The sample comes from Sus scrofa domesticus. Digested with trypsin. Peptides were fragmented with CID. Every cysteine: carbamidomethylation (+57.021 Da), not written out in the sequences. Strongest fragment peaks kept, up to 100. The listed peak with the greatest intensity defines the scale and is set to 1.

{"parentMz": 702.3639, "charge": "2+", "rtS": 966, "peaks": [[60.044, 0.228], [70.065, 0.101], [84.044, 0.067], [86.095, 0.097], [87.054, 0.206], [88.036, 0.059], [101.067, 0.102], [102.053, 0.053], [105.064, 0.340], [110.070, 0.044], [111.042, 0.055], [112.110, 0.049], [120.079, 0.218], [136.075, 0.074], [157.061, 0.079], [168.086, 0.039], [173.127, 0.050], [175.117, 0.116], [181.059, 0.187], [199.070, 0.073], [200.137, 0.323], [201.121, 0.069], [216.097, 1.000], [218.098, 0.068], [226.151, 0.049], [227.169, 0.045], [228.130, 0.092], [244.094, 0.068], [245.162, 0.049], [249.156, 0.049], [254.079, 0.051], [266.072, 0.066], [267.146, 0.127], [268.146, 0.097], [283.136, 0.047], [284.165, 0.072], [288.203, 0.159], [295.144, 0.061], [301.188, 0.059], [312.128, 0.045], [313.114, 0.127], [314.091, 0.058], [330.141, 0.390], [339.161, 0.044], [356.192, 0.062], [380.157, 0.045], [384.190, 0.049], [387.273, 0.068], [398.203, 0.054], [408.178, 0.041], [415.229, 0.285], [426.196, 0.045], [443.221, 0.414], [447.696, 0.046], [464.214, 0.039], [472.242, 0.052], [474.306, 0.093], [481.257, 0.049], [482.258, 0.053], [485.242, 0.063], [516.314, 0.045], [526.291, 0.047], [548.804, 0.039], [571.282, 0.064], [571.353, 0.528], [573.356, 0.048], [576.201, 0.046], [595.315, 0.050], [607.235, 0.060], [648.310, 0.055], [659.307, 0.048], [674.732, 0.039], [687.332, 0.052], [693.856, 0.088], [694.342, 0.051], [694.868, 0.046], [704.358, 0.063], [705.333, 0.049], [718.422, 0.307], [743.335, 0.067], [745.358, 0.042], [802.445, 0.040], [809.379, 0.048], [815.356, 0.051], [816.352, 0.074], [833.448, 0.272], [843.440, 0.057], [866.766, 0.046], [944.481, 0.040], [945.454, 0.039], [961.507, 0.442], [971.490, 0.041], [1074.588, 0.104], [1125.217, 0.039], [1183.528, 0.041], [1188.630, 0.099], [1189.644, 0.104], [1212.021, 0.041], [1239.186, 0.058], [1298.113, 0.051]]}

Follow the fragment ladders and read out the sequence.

The precursor, m/z 702.3639 with charge state 2+, has neutral mass 1402.713 Da.

In the y series, reading runs from the C-terminus and begins at water plus a proton (19.018):
y1 175.117: +156.099 = R
y2 288.203: +113.086 = L/I
y3 387.273: +99.070 = V
y4 474.306: +87.033 = S
y5 571.353: +97.047 = P
y6 718.422: +147.069 = F
y7 833.448: +115.026 = D
y8 961.507: +128.059 = Q
y9 1074.588: +113.081 = L/I
y10 1188.630: +114.042 = N
Final y -> MH+: 215.09 = tentatively N + T, or Q + S, order unknown

b series | from N-terminus | start H+ (1.007):
b2 216.097: +215.090 = tentatively N + T, or Q + S, order unknown
b3 330.141: +114.044 = N
b4 443.221: +113.080 = L/I
b5 571.282: +128.061 = Q

These singly charged ions give only part of the sequence: <215.090>NLQDFPSVLR. Read L as L or I.

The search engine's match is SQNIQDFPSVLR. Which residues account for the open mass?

Gap 215.090 -> SQ (215.091)
Peptide mass: 1402.720 Da (calculated).

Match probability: 0.99
Fragment ions: 60.04: a1, 70.07: immonium P, 84.04: immonium Q-NH3, 86.10: immonium L/I, 87.05: immonium N, 120.08: immonium F, 175.12: y1, 199.07: b2-NH3, 216.10: b2, 288.20: y2, 312.13: b3-H2O, 313.11: b3-NH3, 330.14: b3, 356.19: internal QNI, 387.27: y3, 415.23: a4, 426.20: b4-NH3, 443.22: b4, 474.31: y4, 481.26: y8++, 571.28: b5, 571.35: y5, 693.86: prec-NH3++, 718.42: y6, 815.36: b7-H2O, 816.35: b7-NH3, 833.45: y7, 944.48: y8-NH3, 961.51: y8, 1074.59: y9, 1188.63: y10